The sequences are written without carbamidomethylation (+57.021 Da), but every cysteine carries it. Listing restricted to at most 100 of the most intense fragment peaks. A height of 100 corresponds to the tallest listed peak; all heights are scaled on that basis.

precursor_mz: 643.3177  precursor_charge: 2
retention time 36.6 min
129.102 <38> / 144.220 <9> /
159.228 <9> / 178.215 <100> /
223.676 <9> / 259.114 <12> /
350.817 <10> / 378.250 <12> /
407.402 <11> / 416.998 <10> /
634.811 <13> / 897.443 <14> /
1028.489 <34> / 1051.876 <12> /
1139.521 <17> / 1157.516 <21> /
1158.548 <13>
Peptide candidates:
1. KEMMK(gg)ETFK (confidence 60%)
2. KEMMKETFK(gg) (confidence 35%)
The doubt is over which residue is modified.
Protein: Dephospho-CoA kinase domain-containing protein (DCAKD, Q8WVC6)
Peak identities (best match):
129.102	y1-H2O
634.811	p-NH3 2+
897.443	y6
1028.489	y7
1139.521	b8
1157.516	y8

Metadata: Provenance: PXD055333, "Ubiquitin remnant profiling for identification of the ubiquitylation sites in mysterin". Sample origin: Homo sapiens. Conditions of this sample: strain: HEK293T; material: cells; genotype: mysterin RING finger mutant (H4014N) overexpression; extract: K-ε-GG ubiquitin remnant peptide enrichment. The peptides result from digestion with trypsin. Mass spectrometer Orbitrap Fusion Lumos, fragmentation HCD.